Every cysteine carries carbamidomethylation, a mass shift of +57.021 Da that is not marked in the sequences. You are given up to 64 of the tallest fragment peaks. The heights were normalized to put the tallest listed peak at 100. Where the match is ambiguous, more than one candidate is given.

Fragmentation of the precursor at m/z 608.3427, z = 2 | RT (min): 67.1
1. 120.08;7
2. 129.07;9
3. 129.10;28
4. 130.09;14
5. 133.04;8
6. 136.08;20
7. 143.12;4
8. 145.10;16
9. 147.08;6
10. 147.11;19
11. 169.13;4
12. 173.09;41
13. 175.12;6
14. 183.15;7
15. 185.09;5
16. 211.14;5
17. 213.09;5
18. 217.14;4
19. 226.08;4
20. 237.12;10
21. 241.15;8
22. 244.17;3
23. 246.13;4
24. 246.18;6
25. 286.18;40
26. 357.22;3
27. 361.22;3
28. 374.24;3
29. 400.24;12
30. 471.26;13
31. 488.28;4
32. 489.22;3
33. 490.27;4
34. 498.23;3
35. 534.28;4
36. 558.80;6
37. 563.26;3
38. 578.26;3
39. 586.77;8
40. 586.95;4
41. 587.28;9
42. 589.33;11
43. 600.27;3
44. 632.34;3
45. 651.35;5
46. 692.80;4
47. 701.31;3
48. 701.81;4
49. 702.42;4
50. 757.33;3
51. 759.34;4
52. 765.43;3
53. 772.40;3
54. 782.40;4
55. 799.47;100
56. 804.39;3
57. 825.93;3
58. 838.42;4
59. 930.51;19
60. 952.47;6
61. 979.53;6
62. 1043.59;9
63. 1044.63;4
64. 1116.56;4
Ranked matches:
1) TALMPIVESVR (confidence 0.99)
Modified residues: none
Formula: C53H94N14O16S
Monoisotopic mass: 1214.6693 Da
Mass error: +1.3 ppm
Intensity explained: 47%
Observed mass: 1214.671 Da
Stretches of unproven order: T1-A2, E8-V10
Fragment assignments: y7 at 799.47, b2 at 173.09, b3 at 286.18, y8 at 930.51, a2 at 145.10, y7^2 at 400.24, y5 at 589.33, y9 at 1043.59, internal PI-CO at 183.15, y1 at 175.12, internal PI at 211.14, y4 at 490.27, y6 at 702.42

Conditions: Sample origin: Dicentrarchus labrax. Sample conditions: material: blood serum. Digested with trypsin. Measured on Orbitrap Exploris 480.